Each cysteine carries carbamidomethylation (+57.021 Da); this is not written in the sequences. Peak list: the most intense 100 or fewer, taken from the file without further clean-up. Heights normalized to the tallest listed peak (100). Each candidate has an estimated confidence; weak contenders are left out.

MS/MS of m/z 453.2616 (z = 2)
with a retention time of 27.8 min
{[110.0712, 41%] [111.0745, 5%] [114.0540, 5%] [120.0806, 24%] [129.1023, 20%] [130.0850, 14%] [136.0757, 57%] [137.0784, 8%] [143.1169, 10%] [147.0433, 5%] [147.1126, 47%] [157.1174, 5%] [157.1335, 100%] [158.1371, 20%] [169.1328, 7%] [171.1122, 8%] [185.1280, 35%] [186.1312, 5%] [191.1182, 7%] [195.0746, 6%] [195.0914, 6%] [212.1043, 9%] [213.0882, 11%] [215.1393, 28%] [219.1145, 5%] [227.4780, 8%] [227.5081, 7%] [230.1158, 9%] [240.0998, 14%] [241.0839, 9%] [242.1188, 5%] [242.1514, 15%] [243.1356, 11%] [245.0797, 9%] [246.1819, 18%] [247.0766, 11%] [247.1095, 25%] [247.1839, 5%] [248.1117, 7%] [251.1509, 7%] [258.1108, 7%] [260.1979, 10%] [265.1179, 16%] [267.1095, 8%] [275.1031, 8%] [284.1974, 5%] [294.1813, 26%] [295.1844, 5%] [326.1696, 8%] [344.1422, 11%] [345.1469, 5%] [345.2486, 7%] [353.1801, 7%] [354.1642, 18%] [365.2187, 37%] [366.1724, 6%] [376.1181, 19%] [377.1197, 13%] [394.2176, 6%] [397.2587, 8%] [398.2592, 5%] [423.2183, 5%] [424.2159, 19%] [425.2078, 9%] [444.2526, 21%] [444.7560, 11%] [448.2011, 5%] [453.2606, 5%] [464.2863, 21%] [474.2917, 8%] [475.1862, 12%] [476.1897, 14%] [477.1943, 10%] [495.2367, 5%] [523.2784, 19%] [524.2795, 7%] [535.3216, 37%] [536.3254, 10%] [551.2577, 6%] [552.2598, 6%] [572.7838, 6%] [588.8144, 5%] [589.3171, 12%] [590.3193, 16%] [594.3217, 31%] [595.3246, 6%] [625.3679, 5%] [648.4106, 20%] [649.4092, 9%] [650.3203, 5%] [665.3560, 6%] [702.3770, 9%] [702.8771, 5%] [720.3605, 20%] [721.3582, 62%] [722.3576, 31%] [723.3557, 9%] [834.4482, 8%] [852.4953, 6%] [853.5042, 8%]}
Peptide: QEIAVAFK
ID confidence: fairly high, 90%
Chemical formula: C42H68N10O12; Monoisotopic mass: 904.5018 Da; Intensity explained: 35%; Cleavages seen: 6 of 7; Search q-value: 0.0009; Observed mass: 904.509 Da; Order taken from the database: Q1-E2
Annotated peaks: F immonium at 120.0806, y1-H2O at 129.1023, y1-NH3 at 130.0850, y1 at 147.1126, a2 at 230.1158, b2-H2O at 240.0998, b2-NH3 at 241.0839, int. AVA at 242.1514, b2 at 258.1108, int. IAV at 284.1974, y2 at 294.1813, y2 M+1 at 295.1844, b3-H2O at 353.1801, b3-NH3 at 354.1642, y3 at 365.2187, b4-H2O at 424.2159, b4-NH3 at 425.2078, p-H2O²⁺ at 444.2526, p-H2O²⁺ M+1 at 444.7560, p²⁺ at 453.2606, y4 at 464.2863, b5-H2O at 523.2784, b5-H2O M+1 at 524.2795, y5 at 535.3216, y5 M+1 at 536.3254, b6-H2O at 594.3217, b6-H2O M+1 at 595.3246, y6 at 648.4106, y6 M+1 at 649.4092
Apparently also in the isolation window: ALMDEVVK [z=2] - b2 at 185.1280, y2 at 246.1819, y3 at 345.2486, y4 at 474.2917, y5 at 589.3171, y6 at 720.3605

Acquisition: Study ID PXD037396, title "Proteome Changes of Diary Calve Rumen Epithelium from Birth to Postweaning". The sample analysed here came from Bos taurus. Sample details: strain: Holstein; material: rumen epithelium. The digest was prepared with trypsin. Setup: Q Exactive HF, HCD.